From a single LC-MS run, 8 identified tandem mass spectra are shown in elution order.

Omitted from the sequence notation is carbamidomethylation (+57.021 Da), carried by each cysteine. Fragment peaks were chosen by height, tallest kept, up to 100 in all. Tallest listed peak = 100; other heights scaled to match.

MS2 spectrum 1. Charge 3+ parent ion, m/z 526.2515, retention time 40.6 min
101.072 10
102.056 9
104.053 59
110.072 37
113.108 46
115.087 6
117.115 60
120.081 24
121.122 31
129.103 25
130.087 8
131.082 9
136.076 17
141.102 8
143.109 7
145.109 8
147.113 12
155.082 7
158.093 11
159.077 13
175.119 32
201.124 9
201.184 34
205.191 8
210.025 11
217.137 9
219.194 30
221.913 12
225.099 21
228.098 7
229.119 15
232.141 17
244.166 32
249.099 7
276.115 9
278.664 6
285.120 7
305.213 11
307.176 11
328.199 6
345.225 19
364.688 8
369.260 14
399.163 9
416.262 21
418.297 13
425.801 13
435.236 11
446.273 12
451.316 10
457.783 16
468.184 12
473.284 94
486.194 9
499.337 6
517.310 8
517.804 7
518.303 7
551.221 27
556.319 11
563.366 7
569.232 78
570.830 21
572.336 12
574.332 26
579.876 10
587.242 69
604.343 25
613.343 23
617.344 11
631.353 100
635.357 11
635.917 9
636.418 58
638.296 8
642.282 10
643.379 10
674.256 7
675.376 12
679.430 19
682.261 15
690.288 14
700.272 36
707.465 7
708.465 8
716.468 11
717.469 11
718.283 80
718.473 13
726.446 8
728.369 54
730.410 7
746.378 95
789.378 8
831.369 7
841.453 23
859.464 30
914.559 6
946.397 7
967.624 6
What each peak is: imm(M) (104.053), imm(H) (110.072), internal GT-CO (131.082), y1-NH3 (158.093), internal GT (159.077), y1 (175.119), internal LD-CO (201.124), b2 (225.099), internal LD (229.119), y2 (232.141), y6-H2O^2+ (278.664), b6-H2O^2+ (285.120), y7-H2O^2+ (307.176), y3-NH3 (328.199), y3 (345.225), y8-H2O^2+ (364.688), b4 (399.163), y4 (416.262), b5-H2O (468.184), y5 (473.284), b5 (486.194), y6-H2O (556.319), b6-H2O (569.232), y6 (574.332), b6 (587.242), y7-H2O (613.343), y7 (631.353), a7 (690.288), b7-H2O (700.272), b7 (718.283), y8-H2O (728.369), y8 (746.378), b8 (831.369), y9-H2O (841.453), y9 (859.464), b9 (946.397)
Putative peptide: HSSSSTMLDGTGALGR (prob. 0.99)
Mods: none | Precursor mass error: +1.0 ppm | Species: Homo sapiens

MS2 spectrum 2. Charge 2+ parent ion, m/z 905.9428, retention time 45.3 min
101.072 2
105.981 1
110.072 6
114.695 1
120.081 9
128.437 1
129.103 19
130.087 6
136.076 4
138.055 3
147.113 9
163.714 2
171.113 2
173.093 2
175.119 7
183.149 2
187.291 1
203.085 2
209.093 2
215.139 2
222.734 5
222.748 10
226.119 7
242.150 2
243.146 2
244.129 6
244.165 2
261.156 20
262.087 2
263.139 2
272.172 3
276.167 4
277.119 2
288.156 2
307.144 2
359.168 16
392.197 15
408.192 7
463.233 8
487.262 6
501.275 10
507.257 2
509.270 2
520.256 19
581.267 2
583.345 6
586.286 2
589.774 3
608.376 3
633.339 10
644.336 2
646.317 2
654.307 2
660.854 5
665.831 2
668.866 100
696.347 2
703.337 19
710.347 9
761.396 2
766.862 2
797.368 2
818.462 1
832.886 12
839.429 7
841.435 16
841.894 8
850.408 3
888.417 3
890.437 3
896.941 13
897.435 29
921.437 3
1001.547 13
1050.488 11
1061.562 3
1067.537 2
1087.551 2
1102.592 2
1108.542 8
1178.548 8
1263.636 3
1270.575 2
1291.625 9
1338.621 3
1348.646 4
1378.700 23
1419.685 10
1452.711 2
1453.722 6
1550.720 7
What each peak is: imm(Q) (101.072), imm(F) (120.081), y1-H2O (129.103), y1-NH3 (130.087), y1 (147.113), internal LG (171.113), internal AM (203.085), internal QL (242.150), y2-H2O (243.146), y2-NH3 (244.129), y2 (261.156), b3 (359.168), y3 (392.197), y4 (463.233), b4 (487.262), y5 (520.256), b10-NH3^2+ (581.267), b10^2+ (589.774), y6 (633.339), b11^2+ (646.317), y12-NH3^2+ (654.307), b12-H2O^2+ (665.831), b6 (703.337), b13^2+ (710.347), y7 (761.396), b14-H2O^2+ (766.862), b15^2+ (832.886), b7 (850.408), y8 (890.437), prec-H2O^2+ (896.941), prec-NH3^2+ (897.435), b8 (921.437), b9 (1050.488), y10 (1108.542), b10 (1178.548), a11 (1263.636), b11 (1291.625), b12 (1348.646), b13 (1419.685), y13 (1452.711), b14 (1550.720)
Putative peptide: RSDKTDFAEQLGAMNK (prob. 0.99)
Mods: none | Precursor mass error: +1.7 ppm | Species: Homo sapiens

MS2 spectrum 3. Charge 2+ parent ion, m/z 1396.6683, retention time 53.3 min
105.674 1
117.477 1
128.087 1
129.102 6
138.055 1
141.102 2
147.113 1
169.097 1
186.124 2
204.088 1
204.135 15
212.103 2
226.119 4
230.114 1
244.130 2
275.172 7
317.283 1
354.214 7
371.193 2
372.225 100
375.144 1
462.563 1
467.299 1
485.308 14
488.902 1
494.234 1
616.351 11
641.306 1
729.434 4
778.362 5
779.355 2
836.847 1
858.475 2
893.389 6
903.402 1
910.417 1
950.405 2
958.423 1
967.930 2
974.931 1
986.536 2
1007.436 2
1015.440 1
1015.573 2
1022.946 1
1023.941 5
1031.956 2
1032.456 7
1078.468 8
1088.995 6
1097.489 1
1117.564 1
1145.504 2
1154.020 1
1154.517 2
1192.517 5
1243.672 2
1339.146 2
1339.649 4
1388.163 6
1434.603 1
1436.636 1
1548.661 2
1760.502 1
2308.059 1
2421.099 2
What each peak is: y1-H2O (129.102), internal PA-CO (141.102), y1 (147.113), internal PA (169.097), y2-H2O (186.124), y2 (204.135), b3 (212.103), internal PAG (226.119), y3 (275.172), y4-H2O (354.214), internal QEI (371.193), y4 (372.225), y5 (485.308), b6 (494.234), y6 (616.351), b7 (641.306), y7 (729.434), b8 (778.362), y8 (858.475), b9 (893.389), b19^2+ (903.402), b20-H2O^2+ (958.423), y9 (986.536), b10 (1007.436), b21-H2O^2+ (1022.946), b21^2+ (1031.956), b21^2+ iso1 (1032.456), b11 (1078.468), b23-NH3^2+ (1145.504), b23^2+ (1154.020), b23^2+ iso1 (1154.517), b12 (1192.517), y12 (1243.672), y26^2+ (1339.146), y26^2+ iso1 (1339.649), b15 (1434.603), b16 (1548.661)
Putative peptide: GGPPGQFHDNANGGQNGTVQEIMIPAGK isolated at M+1 (prob. 0.90)
Mods: none | Species: Homo sapiens

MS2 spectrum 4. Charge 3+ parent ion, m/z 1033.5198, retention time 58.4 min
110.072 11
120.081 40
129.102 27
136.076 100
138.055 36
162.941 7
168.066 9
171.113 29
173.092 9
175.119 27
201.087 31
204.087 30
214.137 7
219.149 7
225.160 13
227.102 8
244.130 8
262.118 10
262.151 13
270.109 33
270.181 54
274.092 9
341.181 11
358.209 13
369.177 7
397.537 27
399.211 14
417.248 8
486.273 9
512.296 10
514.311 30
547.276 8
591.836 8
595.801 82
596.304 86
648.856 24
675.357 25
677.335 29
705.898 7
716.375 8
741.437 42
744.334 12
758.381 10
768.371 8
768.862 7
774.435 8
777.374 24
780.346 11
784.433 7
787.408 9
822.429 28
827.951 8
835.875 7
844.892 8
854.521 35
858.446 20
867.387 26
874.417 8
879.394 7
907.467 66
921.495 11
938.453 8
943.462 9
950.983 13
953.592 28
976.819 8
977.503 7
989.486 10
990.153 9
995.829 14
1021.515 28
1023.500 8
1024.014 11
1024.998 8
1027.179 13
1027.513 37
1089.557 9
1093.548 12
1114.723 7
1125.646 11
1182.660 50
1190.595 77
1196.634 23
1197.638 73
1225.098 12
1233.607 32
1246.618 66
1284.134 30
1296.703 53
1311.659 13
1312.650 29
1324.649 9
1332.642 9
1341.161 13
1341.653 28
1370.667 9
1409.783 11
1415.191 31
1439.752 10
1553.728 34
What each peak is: imm(H) (110.072), imm(F) (120.081), y1-H2O (129.102), b2 (171.113), y2-NH3 (244.130), b3 (270.181), y3-NH3 (341.181), y3 (358.209), b4 (417.248), y4 (514.311), y11^2+ (591.836), y12^2+ (648.856), y6 (741.437), b8-H2O (758.381), y15^2+ (784.433), y16^2+ (827.951), b18-H2O^2+ (835.875), b18^2+ (844.892), y7 (854.521), y28^3+ (943.462), y8 (953.592), y19^2+ (977.503), prec-H2O^3+ (1027.179), prec-NH3^3+ (1027.513), y21^2+ (1089.557), y10 (1125.646), y11 (1182.660), y25-NH3^2+ (1225.098), y25^2+ (1233.607), y26^2+ (1284.134), y12 (1296.703), y27-NH3^2+ (1332.642), y27^2+ (1341.161), y27^2+ iso1 (1341.653), b28^2+ (1370.667), y13 (1409.783)
Putative peptide: IGVFNTSGGSHSGQNSGTLNGGDVINLRPNK isolated at M+1 (prob. 0.90)
Mods: none | Species: Homo sapiens

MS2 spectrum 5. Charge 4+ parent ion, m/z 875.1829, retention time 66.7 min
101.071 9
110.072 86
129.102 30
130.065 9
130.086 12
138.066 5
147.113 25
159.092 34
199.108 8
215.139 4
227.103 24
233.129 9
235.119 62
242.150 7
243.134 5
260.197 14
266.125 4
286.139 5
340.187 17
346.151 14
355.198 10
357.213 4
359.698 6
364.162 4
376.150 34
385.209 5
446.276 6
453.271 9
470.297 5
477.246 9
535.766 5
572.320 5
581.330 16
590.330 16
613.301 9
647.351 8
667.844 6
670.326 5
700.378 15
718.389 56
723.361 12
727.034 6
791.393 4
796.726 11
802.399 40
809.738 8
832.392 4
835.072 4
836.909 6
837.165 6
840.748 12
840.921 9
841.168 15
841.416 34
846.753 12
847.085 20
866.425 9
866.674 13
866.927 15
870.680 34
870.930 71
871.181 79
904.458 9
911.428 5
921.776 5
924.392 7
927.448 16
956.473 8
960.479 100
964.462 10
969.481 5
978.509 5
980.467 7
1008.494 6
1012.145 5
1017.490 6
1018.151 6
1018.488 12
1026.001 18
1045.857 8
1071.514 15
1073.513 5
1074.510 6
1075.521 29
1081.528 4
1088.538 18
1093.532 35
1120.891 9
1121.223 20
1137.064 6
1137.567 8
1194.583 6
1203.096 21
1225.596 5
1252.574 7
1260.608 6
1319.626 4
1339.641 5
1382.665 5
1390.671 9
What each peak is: imm(Q) (101.071), imm(H) (110.072), y1-H2O (129.102), y1-NH3 (130.086), y1 (147.113), imm(W) (159.092), internal PE-CO (199.108), internal EL-CO (215.139), internal PE (227.103), b2 (235.119), internal LQ (242.150), internal EL (243.134), y2 (260.197), internal HQ (266.125), internal PEL (340.187), b3-H2O (346.151), internal PEK (355.198), b6^2+ (359.698), b3 (364.162), internal PYD (376.150), y3 (446.276), internal PELL (453.271), b4 (477.246), y9-H2O^2+ (535.766), b5-H2O (572.320), internal PELLQ (581.330), b5 (590.330), y10^2+ (613.301), y5 (647.351), y11^2+ (670.326), b6-H2O (700.378), b6 (718.389), y18^3+ (727.034), y20^3+ (802.399), b14-H2O^2+ (836.909), y21^3+ (840.748), y28^4+ (840.921), y28^4+ iso1 (841.168), y28^4+ iso2 (841.416), b21^3+ (846.753), b21^3+ iso1 (847.085), prec-H2O^4+ (870.680), prec-NH3^4+ (870.930), prec-NH3^4+ iso1 (871.181), y15^2+ (904.458), y23^3+ (927.448), y8 (960.479), b8 (978.509), y17-NH3^2+ (1017.490), b26^3+ (1018.151), b26^3+ iso1 (1018.488), y17^2+ (1026.001), y9-NH3 (1071.514), b9-H2O (1075.521), y18-NH3^2+ (1081.528), y9 (1088.538), b9 (1093.532), y28^3+ (1120.891), y28^3+ iso1 (1121.223), b19^2+ (1137.064), b19^2+ iso1 (1137.567), y20-NH3^2+ (1194.583), y20^2+ (1203.096), y10 (1225.596), y21^2+ (1260.608), b11 (1319.626), y11 (1339.641), y23^2+ (1390.671)
Putative peptide: HPELLQPYDPEKNELNLQNHQPSESNWLK (prob. 0.99)
Mods: none | Precursor mass error: +0.4 ppm | Species: Homo sapiens

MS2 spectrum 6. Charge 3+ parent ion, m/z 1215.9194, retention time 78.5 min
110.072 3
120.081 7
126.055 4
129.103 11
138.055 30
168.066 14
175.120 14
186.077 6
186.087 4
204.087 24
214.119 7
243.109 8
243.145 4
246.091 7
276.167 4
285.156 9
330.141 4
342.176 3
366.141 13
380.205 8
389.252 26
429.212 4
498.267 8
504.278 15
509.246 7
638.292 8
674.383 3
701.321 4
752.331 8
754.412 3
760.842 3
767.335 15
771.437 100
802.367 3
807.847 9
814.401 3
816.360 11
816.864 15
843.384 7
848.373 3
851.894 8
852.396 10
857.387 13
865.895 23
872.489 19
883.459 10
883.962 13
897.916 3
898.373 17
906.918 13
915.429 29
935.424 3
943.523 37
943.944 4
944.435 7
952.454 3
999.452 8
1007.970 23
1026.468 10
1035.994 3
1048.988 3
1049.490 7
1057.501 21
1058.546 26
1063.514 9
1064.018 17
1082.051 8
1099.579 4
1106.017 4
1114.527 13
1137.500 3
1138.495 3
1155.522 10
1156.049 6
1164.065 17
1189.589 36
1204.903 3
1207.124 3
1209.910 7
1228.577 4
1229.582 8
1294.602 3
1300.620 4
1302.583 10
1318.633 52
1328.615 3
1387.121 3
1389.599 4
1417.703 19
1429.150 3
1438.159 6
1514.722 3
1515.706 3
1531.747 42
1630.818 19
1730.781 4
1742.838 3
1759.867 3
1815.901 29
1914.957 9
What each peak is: imm(H) (110.072), imm(F) (120.081), y1 (175.120), internal GQ (186.087), internal VN (214.119), internal NQ (243.109), b2 (243.145), y2 (276.167), internal VGQ (285.156), internal SNQ (330.141), internal NQV (342.176), b3 (380.205), y3 (389.252), internal SNQV (429.212), y4 (504.278), b4 (509.246), b5 (638.292), y6 (674.383), b12^2+ (752.331), y7-NH3 (754.412), b6 (767.335), y7 (771.437), b13-NH3^2+ (807.847), b13^2+ (816.360), b13^2+ iso1 (816.864), b14-NH3^2+ (857.387), b14^2+ (865.895), y8 (872.489), b7 (898.373), b15-NH3^2+ (906.918), b15^2+ (915.429), b16-NH3^2+ (935.424), y9 (943.523), b16^2+ (943.944), b17-NH3^2+ (999.452), b17^2+ (1007.970), b8 (1026.468), b18-NH3^2+ (1048.988), b18-NH3^2+ iso1 (1049.490), b18^2+ (1057.501), y10 (1058.546), b19-NH3^2+ (1106.017), b19^2+ (1114.527), b9-H2O (1137.500), b9-NH3 (1138.495), b9 (1155.522), b20^2+ (1164.065), y11 (1189.589), prec-NH3^3+ (1209.910), b21^2+ (1228.577), y12-H2O (1300.620), b10 (1302.583), y12 (1318.633), b24^2+ (1387.121), b11 (1389.599), y13 (1417.703), b25-NH3^2+ (1429.150), y14 (1531.747), y15 (1630.818), b14 (1730.781), y17 (1815.901), y18 (1914.957)
Putative peptide: KNHEEEMKEFSNQVVGQVNVEMDATPGIDLTR isolated at M+1 (prob. 0.90)
Mods: none | Species: Homo sapiens

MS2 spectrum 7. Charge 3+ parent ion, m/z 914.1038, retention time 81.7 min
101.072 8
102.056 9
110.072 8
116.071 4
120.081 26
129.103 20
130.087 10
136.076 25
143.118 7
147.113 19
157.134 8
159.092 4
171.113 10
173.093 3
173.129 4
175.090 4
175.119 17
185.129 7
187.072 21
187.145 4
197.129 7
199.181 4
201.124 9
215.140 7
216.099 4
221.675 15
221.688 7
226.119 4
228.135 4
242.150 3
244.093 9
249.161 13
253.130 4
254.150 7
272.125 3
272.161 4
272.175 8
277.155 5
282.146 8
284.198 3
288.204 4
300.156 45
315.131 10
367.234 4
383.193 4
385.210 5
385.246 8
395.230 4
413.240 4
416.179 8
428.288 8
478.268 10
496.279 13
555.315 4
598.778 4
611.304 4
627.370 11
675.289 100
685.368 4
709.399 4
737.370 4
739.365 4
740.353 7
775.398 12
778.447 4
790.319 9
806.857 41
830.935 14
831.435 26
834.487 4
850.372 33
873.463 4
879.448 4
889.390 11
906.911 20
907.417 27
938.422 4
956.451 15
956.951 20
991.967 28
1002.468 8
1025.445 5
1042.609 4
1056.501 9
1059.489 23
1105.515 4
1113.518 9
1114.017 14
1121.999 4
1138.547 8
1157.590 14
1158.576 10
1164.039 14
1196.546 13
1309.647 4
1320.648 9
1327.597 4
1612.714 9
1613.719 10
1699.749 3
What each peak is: a1 (102.056), imm(H) (110.072), internal GL-CO (143.118), internal GL (171.113), internal LS-CO (173.129), y1 (175.119), b2 (187.072), internal LT-CO (187.145), internal LT-H2O (197.129), internal LS (201.124), internal LT (215.140), internal TN (216.099), internal NE (244.093), a3 (272.161), b3-H2O (282.146), internal GLL (284.198), b3 (300.156), internal NEA (315.131), internal GIVD (385.210), a4 (385.246), b4-H2O (395.230), b4 (413.240), internal TNEA (416.179), b5-H2O (496.279), y10^2+ (598.778), b6-NH3 (611.304), y5 (675.289), b7-H2O (739.365), b7-NH3 (740.353), y6 (790.319), y14^2+ (806.857), y15^2+ (850.372), y7 (889.390), y16^2+ (906.911), y16^2+ iso1 (907.417), y17^2+ (956.451), y17^2+ iso1 (956.951), y18^2+ (991.967), y8 (1002.468), y19^2+ (1056.501), y9 (1059.489), y20^2+ (1113.518), y20^2+ iso1 (1114.017), y21^2+ (1164.039), y10 (1196.546), y11 (1327.597), y14 (1612.714), y14 iso1 (1613.719), y15 (1699.749)
Putative peptide: EGLLTNEAVLSPGMMHGIVDPENCR isolated at M+1 (prob. 0.90)
Mods: only the fixed ones | Species: Homo sapiens

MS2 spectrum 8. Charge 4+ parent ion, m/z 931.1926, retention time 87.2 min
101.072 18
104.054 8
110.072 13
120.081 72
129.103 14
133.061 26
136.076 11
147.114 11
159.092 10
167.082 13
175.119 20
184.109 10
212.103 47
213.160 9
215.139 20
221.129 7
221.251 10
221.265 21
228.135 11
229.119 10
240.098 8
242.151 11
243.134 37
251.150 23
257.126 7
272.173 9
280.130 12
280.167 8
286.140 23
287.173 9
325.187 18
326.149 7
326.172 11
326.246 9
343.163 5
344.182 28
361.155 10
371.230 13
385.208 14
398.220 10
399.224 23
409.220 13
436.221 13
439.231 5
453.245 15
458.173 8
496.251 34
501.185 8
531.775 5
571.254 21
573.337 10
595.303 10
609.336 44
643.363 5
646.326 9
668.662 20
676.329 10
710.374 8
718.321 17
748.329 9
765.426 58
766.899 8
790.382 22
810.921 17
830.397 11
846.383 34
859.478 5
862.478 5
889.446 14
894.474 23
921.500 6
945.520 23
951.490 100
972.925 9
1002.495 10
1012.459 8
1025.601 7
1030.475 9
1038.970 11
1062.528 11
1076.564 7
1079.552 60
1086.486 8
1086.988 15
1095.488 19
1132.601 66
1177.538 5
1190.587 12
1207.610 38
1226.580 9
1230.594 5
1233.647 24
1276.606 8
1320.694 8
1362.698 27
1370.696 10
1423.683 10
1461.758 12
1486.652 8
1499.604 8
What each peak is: imm(Q) (101.072), imm(M) (104.054), imm(H) (110.072), imm(F) (120.081), y1 (175.119), internal NP-CO (184.109), internal NP (212.103), internal VL (213.160), a2 (215.139), internal LN (228.135), internal LQ (242.151), b2 (243.134), internal QQ (257.126), internal EGV (286.140), internal LNP (325.187), internal NPN (326.149), b3-H2O (326.172), internal GEGV (343.163), b3 (344.182), internal TMQ (361.155), internal EGVL (399.224), y3 (409.220), internal LNPN (439.231), internal PNLQ (453.245), y4 (496.251), y11-H2O^2+ (595.303), y5 (609.336), y7 (765.426), y8 (894.474), y9 (951.490), b18-H2O^2+ (972.925), y10-NH3 (1062.528), y10 (1079.552), b20-H2O^2+ (1086.486), b20-H2O^2+ iso1 (1086.988), b20^2+ (1095.488), y11-NH3 (1190.587), y11 (1207.610), y12 (1320.694)
Putative peptide: LETMQTAESESAMESHSLLNPNLQQGEGVLSSFR isolated at M+1 (prob. 0.85); something unlisted (prob. 0.15)
Mods: none | Species: Homo sapiens

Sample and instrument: Sample origin: Homo sapiens. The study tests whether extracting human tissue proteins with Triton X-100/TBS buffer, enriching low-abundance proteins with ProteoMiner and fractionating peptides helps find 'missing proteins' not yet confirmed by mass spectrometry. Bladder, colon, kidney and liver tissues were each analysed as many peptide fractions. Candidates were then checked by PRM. Conditions of this sample: material: kidney tissue; method: LC-MS/MS, Q Exactive HF. Proteins were proteolysed with trypsin. Precursors were fragmented using HCD.